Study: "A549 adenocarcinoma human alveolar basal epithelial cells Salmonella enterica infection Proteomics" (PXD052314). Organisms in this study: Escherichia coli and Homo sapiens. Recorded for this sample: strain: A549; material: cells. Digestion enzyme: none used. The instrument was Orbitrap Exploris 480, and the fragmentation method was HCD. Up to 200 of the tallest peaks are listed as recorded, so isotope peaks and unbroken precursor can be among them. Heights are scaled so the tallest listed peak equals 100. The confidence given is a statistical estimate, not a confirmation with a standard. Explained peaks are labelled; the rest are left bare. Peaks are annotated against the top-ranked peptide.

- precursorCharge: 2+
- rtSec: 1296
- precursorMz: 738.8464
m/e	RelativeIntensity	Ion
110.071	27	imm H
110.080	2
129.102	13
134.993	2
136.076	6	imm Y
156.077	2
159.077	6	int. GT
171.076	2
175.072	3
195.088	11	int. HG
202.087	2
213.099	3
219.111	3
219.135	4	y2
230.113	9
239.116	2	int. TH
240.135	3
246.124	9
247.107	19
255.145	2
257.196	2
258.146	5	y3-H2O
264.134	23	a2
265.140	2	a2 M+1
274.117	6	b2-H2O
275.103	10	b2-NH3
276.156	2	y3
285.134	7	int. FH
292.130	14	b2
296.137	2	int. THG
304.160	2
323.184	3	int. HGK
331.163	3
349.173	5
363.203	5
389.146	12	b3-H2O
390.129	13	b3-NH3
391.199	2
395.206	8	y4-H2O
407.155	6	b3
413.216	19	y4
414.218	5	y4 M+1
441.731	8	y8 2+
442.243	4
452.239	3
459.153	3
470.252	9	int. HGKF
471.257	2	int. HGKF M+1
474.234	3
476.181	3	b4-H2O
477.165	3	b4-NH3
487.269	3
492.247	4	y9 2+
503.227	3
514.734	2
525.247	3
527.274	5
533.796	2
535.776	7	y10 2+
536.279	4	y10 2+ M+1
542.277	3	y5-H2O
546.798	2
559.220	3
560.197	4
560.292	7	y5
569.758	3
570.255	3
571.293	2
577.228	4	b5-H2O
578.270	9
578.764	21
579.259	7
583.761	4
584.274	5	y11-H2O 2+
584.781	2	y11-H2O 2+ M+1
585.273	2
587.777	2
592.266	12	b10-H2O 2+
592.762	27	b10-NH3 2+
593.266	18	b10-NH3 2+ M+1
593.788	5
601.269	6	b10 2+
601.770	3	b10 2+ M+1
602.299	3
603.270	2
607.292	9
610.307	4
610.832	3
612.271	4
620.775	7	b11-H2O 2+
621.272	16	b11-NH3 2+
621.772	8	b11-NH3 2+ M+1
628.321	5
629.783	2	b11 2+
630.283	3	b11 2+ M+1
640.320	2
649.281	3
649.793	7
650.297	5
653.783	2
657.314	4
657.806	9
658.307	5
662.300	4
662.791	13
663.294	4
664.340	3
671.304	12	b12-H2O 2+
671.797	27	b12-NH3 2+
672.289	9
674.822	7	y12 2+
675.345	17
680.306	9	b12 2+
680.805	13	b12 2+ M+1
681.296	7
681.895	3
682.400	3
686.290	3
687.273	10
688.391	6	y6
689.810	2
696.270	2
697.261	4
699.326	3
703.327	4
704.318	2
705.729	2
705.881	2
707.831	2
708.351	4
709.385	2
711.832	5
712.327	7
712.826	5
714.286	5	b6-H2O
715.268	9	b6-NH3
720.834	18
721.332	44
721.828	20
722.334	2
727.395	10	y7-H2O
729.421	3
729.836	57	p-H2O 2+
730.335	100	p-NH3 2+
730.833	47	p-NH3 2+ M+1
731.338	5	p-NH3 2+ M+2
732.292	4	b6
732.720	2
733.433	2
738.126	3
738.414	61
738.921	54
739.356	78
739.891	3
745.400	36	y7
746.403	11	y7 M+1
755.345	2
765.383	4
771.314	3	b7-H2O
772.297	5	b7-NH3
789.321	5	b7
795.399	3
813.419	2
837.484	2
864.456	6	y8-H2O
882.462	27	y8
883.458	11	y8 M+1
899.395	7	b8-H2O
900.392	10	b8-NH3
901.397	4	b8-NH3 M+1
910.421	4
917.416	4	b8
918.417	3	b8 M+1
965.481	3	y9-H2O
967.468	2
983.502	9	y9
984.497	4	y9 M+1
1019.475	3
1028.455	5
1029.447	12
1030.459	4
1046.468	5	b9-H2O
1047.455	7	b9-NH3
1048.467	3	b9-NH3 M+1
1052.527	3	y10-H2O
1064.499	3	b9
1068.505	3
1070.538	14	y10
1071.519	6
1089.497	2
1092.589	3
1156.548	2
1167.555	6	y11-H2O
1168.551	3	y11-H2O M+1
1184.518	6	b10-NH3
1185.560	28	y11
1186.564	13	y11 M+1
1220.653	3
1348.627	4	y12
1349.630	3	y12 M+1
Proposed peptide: QYDSTHGKFHGTV, probability 0.99
Molecular formula: C65H93N19O21 | Monoisotopic mass: 1475.6793 Da | Error: -0.7 ppm | Matched intensity: 55% | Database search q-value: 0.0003 | Source protein: Glyceraldehyde-3-phosphate dehydrogenase (GAPDH, P04406) | Protein positions: 48-60 | Organism: Homo sapiens | Precursor neutral mass: 1475.678 Da | Residues the ladder does not order: none